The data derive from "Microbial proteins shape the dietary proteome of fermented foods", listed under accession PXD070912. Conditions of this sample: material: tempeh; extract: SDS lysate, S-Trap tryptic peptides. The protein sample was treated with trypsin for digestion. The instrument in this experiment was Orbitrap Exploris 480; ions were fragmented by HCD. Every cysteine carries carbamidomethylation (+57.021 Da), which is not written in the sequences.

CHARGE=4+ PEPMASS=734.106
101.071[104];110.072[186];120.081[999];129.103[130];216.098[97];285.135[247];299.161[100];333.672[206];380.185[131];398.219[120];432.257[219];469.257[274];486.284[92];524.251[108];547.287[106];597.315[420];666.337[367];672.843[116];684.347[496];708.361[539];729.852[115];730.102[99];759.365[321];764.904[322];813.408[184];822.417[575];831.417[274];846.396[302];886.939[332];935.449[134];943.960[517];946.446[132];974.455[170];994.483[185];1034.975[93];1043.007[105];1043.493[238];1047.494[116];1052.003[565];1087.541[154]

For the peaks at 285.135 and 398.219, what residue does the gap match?
The spacing of 113.084 matches leucine or isoleucine (L/I), whose residue mass is 113.084.

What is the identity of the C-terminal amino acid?
K (lysine).

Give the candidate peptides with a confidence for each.
HFLAQSFN[Deamidated]TNEDIAEKLQSPDDERK (0.98)

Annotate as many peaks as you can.
101.071 [imm. Q], 110.072 [imm. H], 120.081 [imm. F], 129.103 [y1-H2O], 216.098 [internal QS], 285.135 [b2], 299.161 [b5^2], 333.672 [b6-H2O^2], 380.185 [y6^2], 398.219 [b3], 432.257 [y3], 469.257 [b4], 524.251 [b9^2], 547.287 [y4], 597.315 [b5], 666.337 [b6-H2O], 672.843 [y11^2], 684.347 [b6], 708.361 [y12^2], 729.852 [precursor-NH3^4], 730.102 [precursor-NH3^4 M+1], 759.365 [y6], 764.904 [y13^2], 813.408 [b7-H2O], 822.417 [y14^2], 831.417 [b7], 846.396 [y7], 886.939 [y15^2], 935.449 [y16-NH3^2], 943.960 [y16^2], 946.446 [b8], 974.455 [y8], 994.483 [y17^2], 1043.493 [y18-NH3^2], 1047.494 [b9], 1052.003 [y18^2], 1087.541 [y9]

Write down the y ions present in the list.
y3, y4, y6, y7, y8, y9, y11, y12, y13, y14, y15, y16, y17 and y18.

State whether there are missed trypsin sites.
2 left uncut: after K16 and R24.